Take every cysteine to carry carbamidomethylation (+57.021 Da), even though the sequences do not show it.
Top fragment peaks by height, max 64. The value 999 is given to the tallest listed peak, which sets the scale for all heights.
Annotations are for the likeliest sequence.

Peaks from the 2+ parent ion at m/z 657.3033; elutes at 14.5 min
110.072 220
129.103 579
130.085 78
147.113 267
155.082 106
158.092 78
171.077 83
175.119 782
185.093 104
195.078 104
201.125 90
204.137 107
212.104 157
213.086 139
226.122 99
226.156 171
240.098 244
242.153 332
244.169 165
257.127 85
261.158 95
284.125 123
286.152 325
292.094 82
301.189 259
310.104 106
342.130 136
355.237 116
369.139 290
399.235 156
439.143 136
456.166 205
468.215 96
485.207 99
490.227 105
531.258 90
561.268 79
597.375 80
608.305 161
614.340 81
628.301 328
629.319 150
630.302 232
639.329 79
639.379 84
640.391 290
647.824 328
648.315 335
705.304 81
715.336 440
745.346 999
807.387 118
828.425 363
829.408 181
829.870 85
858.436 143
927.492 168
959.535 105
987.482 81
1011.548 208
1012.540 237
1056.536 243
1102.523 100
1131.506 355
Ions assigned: 147.113 = y1, 204.137 = y2, 261.158 = y3, 490.227 = y6, 561.268 = y7, 745.346 = y9, 858.436 = y10, 987.482 = y11, 212.104 = b2, 456.166 = b4, 129.103 = y1-18, 130.085 = y1-17, 195.078 = b2-17, 310.104 = b3-17, 439.143 = b4-17, 342.130 = int(PDE)
Proposed sequence: NPDELPSAGGDGGK
Confidence: very strong, 99%
Monoisotopic mass: 1312.5895 Da
Error: +1.9 ppm
Cleavages seen: 9 of 13
Protein match: Diaphanous related formin 1 (DIAPH1, A0ABI0NVG4)
Position in protein: 22-35
Neutral mass: 1312.592 Da

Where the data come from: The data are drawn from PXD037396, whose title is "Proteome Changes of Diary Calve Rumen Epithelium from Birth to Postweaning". The origin of the sample is Bos taurus. The sample: strain: Holstein; material: rumen epithelium. The protein sample was treated with trypsin for digestion. The instrument was Q Exactive HF, and the fragmentation method was HCD.